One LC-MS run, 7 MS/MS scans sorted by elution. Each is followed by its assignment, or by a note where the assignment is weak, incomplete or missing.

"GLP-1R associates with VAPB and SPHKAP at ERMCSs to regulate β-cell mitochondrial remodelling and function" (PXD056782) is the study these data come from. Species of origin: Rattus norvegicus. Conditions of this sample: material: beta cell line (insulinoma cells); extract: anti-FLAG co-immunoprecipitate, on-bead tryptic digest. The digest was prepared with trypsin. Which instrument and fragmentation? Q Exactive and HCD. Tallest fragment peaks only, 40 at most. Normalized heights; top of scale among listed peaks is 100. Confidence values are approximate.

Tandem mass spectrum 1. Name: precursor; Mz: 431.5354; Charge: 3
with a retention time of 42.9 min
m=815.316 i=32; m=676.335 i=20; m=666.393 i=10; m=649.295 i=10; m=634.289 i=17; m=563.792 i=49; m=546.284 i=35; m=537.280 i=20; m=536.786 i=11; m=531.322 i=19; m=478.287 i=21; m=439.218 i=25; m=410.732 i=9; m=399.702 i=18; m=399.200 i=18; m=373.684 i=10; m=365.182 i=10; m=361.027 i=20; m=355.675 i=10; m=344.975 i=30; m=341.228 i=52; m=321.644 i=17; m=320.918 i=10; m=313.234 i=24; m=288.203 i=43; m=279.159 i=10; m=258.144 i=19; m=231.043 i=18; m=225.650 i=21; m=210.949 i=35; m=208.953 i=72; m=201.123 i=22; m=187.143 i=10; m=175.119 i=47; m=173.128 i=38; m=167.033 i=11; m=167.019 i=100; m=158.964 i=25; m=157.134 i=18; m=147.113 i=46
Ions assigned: none made
Peptide: unassigned

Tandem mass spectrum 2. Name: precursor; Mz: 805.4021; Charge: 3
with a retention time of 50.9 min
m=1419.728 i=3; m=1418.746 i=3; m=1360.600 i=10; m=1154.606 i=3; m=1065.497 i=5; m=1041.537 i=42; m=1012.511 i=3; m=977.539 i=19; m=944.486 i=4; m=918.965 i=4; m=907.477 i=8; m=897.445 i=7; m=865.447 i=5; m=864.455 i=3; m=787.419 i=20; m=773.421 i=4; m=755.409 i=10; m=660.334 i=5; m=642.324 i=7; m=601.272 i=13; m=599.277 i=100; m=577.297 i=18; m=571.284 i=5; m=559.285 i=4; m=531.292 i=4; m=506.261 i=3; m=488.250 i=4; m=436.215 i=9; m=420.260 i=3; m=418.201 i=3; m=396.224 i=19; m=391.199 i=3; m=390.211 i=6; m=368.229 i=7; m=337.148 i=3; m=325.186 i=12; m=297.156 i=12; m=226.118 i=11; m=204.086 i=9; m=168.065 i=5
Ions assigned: none made
Peptide: no peptide assigned

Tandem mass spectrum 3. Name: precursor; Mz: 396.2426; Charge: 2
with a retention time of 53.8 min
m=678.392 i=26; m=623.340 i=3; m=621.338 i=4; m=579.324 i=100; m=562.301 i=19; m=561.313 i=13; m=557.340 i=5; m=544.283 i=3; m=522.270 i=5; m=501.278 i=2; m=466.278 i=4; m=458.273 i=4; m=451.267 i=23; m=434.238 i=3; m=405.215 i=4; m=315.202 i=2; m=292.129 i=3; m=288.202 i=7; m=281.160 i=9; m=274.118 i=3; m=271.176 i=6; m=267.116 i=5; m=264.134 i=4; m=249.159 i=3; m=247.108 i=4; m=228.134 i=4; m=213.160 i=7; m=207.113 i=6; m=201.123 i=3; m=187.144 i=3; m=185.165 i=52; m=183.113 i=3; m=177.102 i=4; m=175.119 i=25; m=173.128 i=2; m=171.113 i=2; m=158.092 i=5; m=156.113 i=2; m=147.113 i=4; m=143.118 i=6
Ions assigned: 175.119 (y1), 288.202 (y2), 579.324 (y5), 678.392 (y6), 213.160 (b2), 158.092 (y1-NH3), 271.176 (y2-NH3), 561.313 (y5-H2O), 562.301 (y5-NH3), 281.160 (y5-H2O^2), 185.165 (a2), 173.128 (int. SI-CO), 183.113 (int. SI-H2O), 201.123 (int. SI), 274.118 (int. GFS-H2O), 292.129 (int. GFS), 405.215 (int. GFSI)
Peptide: LVGFSIR, tentative, 55%

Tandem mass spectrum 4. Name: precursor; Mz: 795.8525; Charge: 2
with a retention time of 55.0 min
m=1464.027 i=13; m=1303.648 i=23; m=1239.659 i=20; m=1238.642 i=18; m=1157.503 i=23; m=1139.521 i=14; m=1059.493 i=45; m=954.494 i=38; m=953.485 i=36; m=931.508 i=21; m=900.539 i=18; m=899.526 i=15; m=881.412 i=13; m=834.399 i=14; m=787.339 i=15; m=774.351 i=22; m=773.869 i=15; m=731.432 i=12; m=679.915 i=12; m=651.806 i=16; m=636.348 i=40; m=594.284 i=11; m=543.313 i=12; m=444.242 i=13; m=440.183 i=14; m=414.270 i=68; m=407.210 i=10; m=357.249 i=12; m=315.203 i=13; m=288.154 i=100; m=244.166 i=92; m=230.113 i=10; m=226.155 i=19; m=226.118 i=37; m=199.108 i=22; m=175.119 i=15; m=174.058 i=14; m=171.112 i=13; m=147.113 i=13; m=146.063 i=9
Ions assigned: 147.113 (y1), 244.166 (y2), 315.203 (y3), 444.242 (y4), 774.351 (y7), 1059.493 (y10), 651.806 (y12^2), 174.058 (b1), 226.155 (y2-H2O), 146.063 (a1), 787.339 (precursor-NH3^2)
Peptide: [+42.0106]-MDDKGDLSNEEAPK, good, 95%

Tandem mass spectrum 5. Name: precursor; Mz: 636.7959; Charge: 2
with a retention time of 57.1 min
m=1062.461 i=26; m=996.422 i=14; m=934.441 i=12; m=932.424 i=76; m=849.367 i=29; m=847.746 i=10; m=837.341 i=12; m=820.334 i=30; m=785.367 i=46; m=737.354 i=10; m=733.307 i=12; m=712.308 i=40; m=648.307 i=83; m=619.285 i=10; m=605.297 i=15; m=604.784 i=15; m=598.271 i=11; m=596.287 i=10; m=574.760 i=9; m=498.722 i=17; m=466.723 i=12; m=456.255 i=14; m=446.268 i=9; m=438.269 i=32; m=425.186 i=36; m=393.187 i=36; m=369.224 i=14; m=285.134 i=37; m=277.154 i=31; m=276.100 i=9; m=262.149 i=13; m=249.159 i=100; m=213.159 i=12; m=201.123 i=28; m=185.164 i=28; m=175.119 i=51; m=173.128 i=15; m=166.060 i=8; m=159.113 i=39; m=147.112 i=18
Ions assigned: 175.119 (y1), 598.271 (y4), 712.308 (y5), 849.367 (y6), 425.186 (y6^2), 498.722 (y7^2), 277.154 (b2), 648.307 (y5-CH4SO), 785.367 (y6-CH4SO), 393.187 (y6-CH4SO^2), 466.723 (y7-CH4SO^2), 249.159 (a2)
Peptide: YIFHNFM[+15.9949]ER, good, 90%

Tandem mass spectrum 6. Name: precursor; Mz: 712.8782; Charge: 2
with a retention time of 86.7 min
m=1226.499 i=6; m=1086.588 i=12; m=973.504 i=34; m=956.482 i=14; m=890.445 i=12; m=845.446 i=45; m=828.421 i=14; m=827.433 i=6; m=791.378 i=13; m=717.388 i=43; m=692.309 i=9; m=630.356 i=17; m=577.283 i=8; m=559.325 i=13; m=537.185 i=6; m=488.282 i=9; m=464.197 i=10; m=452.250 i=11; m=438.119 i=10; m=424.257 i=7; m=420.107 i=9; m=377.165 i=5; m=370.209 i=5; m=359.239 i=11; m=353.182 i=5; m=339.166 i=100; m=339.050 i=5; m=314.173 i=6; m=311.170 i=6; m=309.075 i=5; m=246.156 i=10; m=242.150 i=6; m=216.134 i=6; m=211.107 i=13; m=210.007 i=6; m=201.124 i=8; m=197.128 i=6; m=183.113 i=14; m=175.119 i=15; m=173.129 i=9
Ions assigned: 175.119 (y1), 973.504 (y7), 1086.588 (y8), 339.166 (b3), 452.250 (b4), 956.482 (y7-NH3), 197.128 (a2), 311.170 (a3), 424.257 (a4)
Peptide: [-17.0265]-QLNLYGFRKM[+15.9949]R, speculative, 30%

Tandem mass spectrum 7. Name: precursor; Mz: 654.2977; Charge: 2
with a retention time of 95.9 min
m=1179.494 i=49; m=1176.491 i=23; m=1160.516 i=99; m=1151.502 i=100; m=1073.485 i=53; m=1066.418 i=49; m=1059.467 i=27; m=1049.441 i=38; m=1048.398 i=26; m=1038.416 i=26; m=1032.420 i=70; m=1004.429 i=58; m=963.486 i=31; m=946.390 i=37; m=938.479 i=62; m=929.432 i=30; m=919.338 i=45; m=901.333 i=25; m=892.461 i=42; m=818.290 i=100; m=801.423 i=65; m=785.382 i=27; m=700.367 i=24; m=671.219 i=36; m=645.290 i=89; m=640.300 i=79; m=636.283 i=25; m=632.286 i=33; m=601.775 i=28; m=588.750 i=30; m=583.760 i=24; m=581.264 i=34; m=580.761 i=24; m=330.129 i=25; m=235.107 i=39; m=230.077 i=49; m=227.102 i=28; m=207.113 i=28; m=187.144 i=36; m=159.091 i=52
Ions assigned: none made
Peptide: no confident match